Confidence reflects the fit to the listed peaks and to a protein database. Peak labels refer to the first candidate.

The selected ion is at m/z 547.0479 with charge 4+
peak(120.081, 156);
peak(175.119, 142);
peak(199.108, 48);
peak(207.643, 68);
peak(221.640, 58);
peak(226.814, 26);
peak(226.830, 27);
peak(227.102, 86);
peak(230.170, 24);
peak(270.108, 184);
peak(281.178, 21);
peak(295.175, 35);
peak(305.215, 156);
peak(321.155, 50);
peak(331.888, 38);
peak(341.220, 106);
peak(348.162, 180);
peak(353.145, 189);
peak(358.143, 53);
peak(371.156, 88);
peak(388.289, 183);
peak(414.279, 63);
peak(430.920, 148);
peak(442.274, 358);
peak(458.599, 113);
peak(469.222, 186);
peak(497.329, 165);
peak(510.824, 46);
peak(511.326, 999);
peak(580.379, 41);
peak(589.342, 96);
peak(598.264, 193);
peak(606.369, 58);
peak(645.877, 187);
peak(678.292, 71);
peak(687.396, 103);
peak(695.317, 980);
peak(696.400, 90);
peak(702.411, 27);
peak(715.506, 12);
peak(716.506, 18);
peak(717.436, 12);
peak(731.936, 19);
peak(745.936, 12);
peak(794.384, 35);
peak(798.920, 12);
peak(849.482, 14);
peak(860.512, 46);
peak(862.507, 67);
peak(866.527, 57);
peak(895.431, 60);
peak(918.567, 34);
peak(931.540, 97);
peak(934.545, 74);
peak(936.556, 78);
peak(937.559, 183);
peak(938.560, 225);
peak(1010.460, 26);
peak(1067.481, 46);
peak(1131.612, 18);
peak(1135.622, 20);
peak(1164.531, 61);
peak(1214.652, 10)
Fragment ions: [(175.119, "y1"), (469.222, "y3"), (598.264, "y4"), (695.317, "y5"), (348.162, "y5^2+"), (794.384, "y6"), (895.431, "y7"), (1010.460, "y8"), (1067.481, "y9"), (1164.531, "y10"), (798.920, "y11^2+"), (442.274, "b1"), (221.640, "b1^2+"), (589.342, "b2"), (295.175, "b2^2+"), (511.326, "b3^2+"), (341.220, "b3^3+"), (645.877, "b6^2+"), (430.920, "b6^3+"), (696.400, "b7^2+"), (745.936, "b8^2+"), (321.155, "y2-17"), (678.292, "y5-17"), (687.396, "b7-18^2+"), (414.279, "a1"), (199.108, "internal PE-28"), (227.102, "internal PE"), (270.108, "internal PGD"), (358.143, "internal PEM"), (371.156, "internal PGDT"), (580.379, "internal FK(+304.21)"), (702.411, "internal K(+304.21)PGD"), (120.081, "immonium F"), (305.215, "tag ion")]
Best hit: (+304.21)-HFK(+304.21)PGDTVPEMYR
Assignment confidence: 99%
Modified residues: a TMTpro tag on the N-terminus and a TMTpro tag on K3; Molecular formula: C87[13C]14H155N21[15N]4O26S; Monoisotopic mass: 2184.1647 Da; Precursor mass error: -1.0 ppm; Order taken from the database: M11-Y12

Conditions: The protease here was trypsin. Instrument: Orbitrap Fusion Lumos.